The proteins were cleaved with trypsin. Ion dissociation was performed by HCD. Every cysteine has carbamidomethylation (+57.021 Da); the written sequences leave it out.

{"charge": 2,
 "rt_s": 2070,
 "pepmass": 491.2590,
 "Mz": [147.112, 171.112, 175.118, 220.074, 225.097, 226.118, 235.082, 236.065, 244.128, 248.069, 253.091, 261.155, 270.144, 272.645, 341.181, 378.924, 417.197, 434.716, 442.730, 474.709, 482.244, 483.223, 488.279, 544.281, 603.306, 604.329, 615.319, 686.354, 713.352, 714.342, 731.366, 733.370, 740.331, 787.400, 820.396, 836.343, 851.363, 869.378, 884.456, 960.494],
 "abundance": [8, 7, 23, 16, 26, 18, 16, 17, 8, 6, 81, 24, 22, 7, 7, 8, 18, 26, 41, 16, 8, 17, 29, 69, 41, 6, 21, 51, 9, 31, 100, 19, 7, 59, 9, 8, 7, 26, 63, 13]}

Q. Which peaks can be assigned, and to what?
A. 175.118 y1 | 544.281 y5 | 272.645 y5++ | 615.319 y6 | 686.354 y7 | 787.400 y8 | 884.456 y9 | 442.730 y9++ | 226.118 int APG | 244.128 int TAA | 270.144 int PTA | 341.181 int PTAA

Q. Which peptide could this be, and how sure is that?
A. PPTAAPGNTR (0.99)

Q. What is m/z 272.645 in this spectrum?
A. The peak at m/z 272.645 comes from y5++, that is, the last 5 residues (PGNTR), charge 2+.

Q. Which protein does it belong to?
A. Type IV fimbrial subunit (pilA, D3K481, Bdellovibrio bacteriovorus), residues 106 to 115.

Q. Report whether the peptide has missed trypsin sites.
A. Missed cleavages: none.